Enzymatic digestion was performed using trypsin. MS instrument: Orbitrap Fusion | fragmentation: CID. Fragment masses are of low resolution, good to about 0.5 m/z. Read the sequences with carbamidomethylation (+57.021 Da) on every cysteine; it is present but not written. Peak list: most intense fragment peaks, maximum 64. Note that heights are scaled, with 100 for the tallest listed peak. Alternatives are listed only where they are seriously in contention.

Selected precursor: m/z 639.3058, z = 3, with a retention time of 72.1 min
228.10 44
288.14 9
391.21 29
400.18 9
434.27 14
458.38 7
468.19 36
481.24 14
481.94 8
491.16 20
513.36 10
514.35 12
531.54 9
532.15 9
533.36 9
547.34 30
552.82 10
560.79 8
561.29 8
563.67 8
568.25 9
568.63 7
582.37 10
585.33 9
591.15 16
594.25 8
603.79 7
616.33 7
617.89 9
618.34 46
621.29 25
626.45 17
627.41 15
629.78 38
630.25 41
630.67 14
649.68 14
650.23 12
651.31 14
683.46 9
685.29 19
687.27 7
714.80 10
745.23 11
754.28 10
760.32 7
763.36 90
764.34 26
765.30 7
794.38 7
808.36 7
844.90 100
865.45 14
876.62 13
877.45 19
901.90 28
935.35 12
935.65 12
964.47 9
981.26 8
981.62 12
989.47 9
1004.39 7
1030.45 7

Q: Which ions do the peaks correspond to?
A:
434.27	y3
547.34	y4
618.34	y5
935.35	y8
468.19	y8²⁺
617.89	y11²⁺
714.80	y13²⁺
844.90	y15²⁺
563.67	y15³⁺
901.90	y16²⁺
228.10	b2
391.21	b3
491.16	b9²⁺
568.25	b11²⁺
685.29	b13²⁺
288.14	y2-H2O
763.36	y14²⁺ or y6-H2O

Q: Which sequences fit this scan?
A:
1. INYPGHPSDPGYALQMR (99%)

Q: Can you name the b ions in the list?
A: b2, b3, b9, b11 and b13.